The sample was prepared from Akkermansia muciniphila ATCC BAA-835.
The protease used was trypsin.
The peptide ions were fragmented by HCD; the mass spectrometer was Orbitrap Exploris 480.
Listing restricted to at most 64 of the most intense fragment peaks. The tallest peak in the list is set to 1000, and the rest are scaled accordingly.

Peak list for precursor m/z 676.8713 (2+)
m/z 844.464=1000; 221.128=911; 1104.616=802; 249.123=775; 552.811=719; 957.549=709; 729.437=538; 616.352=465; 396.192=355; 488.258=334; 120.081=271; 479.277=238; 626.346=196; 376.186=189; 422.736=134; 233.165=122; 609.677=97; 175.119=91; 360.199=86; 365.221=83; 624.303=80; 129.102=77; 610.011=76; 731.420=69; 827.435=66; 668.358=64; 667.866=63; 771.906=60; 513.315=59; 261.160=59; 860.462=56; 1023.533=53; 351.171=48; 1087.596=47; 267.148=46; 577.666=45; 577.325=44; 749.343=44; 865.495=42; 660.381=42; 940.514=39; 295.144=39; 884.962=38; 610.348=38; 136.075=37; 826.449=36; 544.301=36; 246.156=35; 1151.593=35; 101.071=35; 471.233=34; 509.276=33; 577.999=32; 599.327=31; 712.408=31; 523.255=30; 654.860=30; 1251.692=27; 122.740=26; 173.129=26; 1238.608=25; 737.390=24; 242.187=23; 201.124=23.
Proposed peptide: TFFLDLKQNAR
Confidence: secure, 99%
Not ruled out: none found
Molecular formula: C62H97N17O17
Monoisotopic mass: 1351.7248 Da
Precursor mass error: +2.4 ppm
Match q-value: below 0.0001
Taxon: Akkermansia muciniphila
Precursor neutral mass: 1351.728 Da
Ions assigned:
101.07	imm Q
120.08	imm F
175.12	y1
221.13	a2
233.17	internal-FL-CO
242.19	internal-LK
246.16	y2
249.12	b2
261.16	internal-FL
267.15	internal-FF-CO
295.14	internal-FF
360.20	y3
365.22	y6++
376.19	internal-FLD
396.19	b3
422.74	y7++
471.23	y4-NH3
479.28	y8++
488.26	y4
509.28	b4
523.26	internal-FFLD
544.30	y9-NH3++
552.81	y9++
599.33	y5-NH3
616.35	y5
624.30	b5
626.35	y10++
667.87	prec-H2O++
668.36	prec-NH3++
712.41	y6-NH3
729.44	y6
737.39	b6
826.45	y7-H2O
827.44	y7-NH3
844.46	y7
940.51	y8-NH3
957.55	y8
1087.60	y9-NH3
1104.62	y9
1251.69	y10
Probable co-eluting peptide: ISGAYEAFPIGAR, 2+, precursor 676.35. Ions: b2 201.12, y5 513.32, y6 660.38, y7 731.42, y8 860.46, y9 1023.53